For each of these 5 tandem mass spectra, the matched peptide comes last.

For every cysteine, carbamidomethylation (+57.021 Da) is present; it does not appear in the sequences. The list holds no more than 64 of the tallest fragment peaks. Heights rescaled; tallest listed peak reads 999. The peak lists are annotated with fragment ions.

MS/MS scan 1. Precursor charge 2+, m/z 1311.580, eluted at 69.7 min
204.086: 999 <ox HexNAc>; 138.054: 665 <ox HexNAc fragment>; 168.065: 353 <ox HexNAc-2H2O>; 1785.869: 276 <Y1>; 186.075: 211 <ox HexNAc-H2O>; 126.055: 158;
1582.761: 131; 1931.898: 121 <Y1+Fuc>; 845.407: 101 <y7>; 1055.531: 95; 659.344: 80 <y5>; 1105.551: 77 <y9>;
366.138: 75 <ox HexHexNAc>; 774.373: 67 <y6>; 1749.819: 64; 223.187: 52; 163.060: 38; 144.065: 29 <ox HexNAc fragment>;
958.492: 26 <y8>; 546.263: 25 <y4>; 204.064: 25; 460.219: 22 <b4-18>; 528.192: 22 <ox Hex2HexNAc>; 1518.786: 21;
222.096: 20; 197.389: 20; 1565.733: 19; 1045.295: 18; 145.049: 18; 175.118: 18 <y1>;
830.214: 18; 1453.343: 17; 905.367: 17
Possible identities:
1. N(+1038.38)YSIFLADINQER with an M+1 precursor (prob. 0.90)
Calculated mass: 2620.1538 Da

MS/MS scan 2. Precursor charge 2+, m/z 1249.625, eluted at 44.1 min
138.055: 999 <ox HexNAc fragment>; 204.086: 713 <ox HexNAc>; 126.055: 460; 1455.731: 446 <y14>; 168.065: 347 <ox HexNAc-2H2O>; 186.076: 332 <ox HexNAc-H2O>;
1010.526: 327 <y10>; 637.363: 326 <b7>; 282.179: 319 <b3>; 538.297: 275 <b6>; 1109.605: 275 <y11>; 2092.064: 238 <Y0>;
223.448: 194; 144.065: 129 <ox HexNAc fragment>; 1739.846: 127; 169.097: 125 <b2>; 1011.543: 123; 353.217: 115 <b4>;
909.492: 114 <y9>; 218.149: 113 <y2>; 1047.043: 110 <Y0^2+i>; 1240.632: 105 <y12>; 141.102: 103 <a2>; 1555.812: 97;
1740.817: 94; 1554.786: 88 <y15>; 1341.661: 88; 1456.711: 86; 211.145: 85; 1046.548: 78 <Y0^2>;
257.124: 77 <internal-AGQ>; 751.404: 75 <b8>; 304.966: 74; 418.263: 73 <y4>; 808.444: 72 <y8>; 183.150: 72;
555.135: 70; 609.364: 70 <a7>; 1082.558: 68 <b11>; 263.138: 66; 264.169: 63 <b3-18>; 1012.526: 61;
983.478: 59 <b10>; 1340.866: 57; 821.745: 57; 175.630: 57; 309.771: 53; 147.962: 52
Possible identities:
1. APLAGQVNTMVTTSTTTTVAK, carrying O-linked sugar of composition HexNAc2 (+406.159 Da) at an undetermined site (prob. 0.90)

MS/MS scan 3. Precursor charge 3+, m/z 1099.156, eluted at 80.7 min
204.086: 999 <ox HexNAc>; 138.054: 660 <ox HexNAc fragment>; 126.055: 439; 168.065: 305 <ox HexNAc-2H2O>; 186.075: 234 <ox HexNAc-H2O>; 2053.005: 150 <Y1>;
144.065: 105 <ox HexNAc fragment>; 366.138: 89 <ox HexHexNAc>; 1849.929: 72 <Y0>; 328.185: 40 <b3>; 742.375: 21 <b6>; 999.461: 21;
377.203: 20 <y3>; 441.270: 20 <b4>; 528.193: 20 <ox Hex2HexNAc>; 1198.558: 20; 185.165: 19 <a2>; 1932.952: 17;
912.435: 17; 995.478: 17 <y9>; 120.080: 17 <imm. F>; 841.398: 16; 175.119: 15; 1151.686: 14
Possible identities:
1. VIDLWDLAQSANFTEK with an N-glycan of about 1445 Da, composition not settled, taking the precursor as the M+1 isotope peak (prob. 0.90)

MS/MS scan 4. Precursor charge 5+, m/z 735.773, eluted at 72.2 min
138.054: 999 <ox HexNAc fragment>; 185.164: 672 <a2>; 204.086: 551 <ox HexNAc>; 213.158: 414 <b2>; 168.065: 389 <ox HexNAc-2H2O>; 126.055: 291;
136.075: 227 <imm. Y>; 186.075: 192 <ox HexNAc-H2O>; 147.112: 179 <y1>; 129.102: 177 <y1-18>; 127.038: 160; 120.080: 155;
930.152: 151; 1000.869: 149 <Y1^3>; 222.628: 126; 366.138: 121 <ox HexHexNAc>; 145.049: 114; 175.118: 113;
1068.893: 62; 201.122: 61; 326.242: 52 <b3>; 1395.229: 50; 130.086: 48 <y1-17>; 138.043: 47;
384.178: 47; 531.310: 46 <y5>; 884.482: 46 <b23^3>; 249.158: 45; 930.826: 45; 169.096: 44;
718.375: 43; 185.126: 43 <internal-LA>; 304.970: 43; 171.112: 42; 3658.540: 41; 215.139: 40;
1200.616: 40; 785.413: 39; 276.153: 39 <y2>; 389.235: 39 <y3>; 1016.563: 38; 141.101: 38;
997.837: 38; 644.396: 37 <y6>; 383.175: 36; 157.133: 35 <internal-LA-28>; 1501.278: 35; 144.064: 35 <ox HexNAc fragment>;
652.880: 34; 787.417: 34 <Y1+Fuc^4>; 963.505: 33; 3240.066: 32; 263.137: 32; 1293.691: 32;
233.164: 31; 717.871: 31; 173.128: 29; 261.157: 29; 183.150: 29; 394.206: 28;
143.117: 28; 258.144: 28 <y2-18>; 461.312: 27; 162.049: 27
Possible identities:
1. LVLYLEHNLEKN(+876.32)STKEEILAALEK with an M+1 precursor (prob. 0.90)
Calculated mass: 3672.8496 Da

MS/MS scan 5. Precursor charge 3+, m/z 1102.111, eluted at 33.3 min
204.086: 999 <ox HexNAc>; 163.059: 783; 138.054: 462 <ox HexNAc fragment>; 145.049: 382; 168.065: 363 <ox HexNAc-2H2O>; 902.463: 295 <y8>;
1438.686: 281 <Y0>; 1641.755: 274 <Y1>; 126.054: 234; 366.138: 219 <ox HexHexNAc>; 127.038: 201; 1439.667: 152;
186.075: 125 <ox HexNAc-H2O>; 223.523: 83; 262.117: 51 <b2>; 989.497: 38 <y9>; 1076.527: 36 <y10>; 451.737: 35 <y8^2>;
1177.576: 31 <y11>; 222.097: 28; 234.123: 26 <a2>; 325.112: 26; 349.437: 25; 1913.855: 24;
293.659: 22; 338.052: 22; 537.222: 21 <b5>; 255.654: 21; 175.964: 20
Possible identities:
1. N(+1864.63)FTSSPPGQTQFK with an M+1 precursor (prob. 0.90)
Calculated mass: 3302.3230 Da

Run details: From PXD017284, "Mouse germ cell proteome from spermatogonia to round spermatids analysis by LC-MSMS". The analysed material came from Mus musculus. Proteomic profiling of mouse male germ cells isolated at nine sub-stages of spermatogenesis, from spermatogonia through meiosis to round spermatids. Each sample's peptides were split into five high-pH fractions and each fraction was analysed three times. Cleavage enzyme: trypsin. Recorded with HCD fragmentation (instrument: Q Exactive HF).